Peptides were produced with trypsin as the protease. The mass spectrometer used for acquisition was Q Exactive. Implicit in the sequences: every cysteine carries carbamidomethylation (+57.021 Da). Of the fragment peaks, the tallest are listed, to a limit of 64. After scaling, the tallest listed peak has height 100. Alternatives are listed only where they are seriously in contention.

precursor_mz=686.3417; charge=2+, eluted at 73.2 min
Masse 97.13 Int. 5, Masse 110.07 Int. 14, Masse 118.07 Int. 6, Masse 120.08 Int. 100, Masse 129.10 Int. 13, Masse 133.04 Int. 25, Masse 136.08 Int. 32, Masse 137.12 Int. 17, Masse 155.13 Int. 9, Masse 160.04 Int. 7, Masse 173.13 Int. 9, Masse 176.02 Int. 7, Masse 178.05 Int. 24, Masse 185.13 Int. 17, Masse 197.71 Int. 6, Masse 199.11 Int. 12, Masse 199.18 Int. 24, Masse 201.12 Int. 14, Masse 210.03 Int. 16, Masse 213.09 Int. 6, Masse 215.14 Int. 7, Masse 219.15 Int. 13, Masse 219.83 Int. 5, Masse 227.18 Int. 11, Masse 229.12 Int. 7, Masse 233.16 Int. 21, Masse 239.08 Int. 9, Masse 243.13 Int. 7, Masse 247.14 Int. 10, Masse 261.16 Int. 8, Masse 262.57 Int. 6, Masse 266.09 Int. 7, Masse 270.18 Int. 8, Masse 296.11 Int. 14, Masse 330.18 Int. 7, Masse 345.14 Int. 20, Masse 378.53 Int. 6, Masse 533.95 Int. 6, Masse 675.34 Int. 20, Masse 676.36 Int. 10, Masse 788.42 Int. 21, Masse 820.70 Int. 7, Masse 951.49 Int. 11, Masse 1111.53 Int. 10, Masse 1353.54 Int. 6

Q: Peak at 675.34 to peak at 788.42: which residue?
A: For a gap of 113.08, the match is leucine or isoleucine (L/I), with residue mass 113.08.

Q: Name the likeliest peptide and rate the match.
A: FLCYLSQAGFR(+10) 99%

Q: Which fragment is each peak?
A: {"120.08": "Imm-F", "133.04": "Imm-C(cam)", "136.08": "Imm-Y", "185.13": "y1", "233.16": "a2", "261.16": "b2", "675.34": "y6", "788.42": "y7", "951.49": "y8", "1111.53": "y9"}

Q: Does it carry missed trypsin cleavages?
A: There are none.

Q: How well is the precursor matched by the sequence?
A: The calculated value is m/z 686.3413, and the resulting error is +0.6 ppm.

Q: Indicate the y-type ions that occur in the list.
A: y1, y6, y7, y8 and y9.

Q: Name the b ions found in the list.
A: b2.